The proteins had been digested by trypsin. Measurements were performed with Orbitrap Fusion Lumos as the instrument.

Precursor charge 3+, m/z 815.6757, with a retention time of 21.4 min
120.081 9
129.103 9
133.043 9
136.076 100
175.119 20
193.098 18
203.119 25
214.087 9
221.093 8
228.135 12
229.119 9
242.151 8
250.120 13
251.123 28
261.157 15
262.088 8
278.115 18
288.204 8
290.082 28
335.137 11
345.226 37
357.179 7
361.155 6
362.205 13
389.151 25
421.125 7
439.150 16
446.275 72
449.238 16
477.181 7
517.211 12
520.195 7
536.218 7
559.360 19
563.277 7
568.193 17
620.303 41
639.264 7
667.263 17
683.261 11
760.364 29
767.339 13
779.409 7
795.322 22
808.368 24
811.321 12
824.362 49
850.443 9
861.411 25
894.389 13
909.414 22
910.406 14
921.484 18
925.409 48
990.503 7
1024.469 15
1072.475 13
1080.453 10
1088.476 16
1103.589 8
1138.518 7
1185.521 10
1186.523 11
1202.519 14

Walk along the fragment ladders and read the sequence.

The neutral mass calculated from the precursor m/z 815.6757 and charge 3+ is 2444.005 Da.

Stepping through the y ions from the C-terminus, beginning from water plus a proton (19.018):
y2 261.157: +242.139 = possibly E + L/I, or K + N
y3 362.205: +101.048 = T
y4 449.238: +87.033 = S
y5 563.277: +114.039 = N
y6 620.303: +57.026 = G
y7 767.339: +147.036 = M(+15.99)
y8 824.362: +57.023 = G
y9 925.409: +101.047 = T
y10 1088.476: +163.067 = Y
y11 1202.519: +114.043 = N
Between the last y ion and the whole peptide (MH+): 1242.49 = a gap (residues unknown)

b ladder from the N-terminus, baseline proton = 1.007:
b(n) 439.150: +438.143 = a gap (residues unknown)
b(n) 568.193: +129.043 = E
b(n) 667.263: +99.070 = V
b(n) 795.322: +128.059 = Q
b(n) 894.389: +99.067 = V
b(n) 1080.453: +186.064 = possibly W, or A + D, or E + G

From b 1080.453, y 1202.519 and the neutral mass: 163.05 = Y

So far the sequence reads {438.143}EVQV{186.064}YNYTGM(+15.99)GNST{242.139}, with masses in place of the unread parts.

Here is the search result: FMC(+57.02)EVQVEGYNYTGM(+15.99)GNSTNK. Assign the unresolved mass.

Gap 438.143 -> FMC(+57.02) (438.140)
Gap 186.064 -> EG (186.064)
Gap 242.139 -> NK (242.138)
Total: 2444.008 Da calculated, 2444.005 Da from the precursor.

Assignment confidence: 99%
Ion assignments:
136.076  imm(Y)
824.362  y(8)
925.409  y(9)
620.303  y(6)
760.364  y(8)-CH4SO
290.082  internal C(+57.02)E
251.123  a(2)
389.151  internal C(+57.02)EV
861.411  y(9)-CH4SO
795.322  b(6)
193.098  internal GY-CO
278.115  internal YN
568.193  b(4)
667.263  b(5)
449.238  y(4)
1088.476  y(10)
439.150  b(3)
261.157  y(2)
1024.469  y(10)-CH4SO
1202.519  y(11)
362.205  y(3)
250.120  internal YN-CO
894.389  b(7)
767.339  y(7)
517.211  internal C(+57.02)EVQ
228.135  internal VQ
335.137  internal GYN
1080.453  b(9)
133.043  imm(C(cam))
120.081  imm(F)
129.103  y(1)-H2O
229.119  internal EV
262.088  internal GM(+15.99)G
221.093  internal GY
520.195  internal MC(+57.02)EV
421.125  internal MC(+57.02)E
639.264  a(5)
357.179  internal EVQ
563.277  y(5)
1138.518  y(11)-CH4SO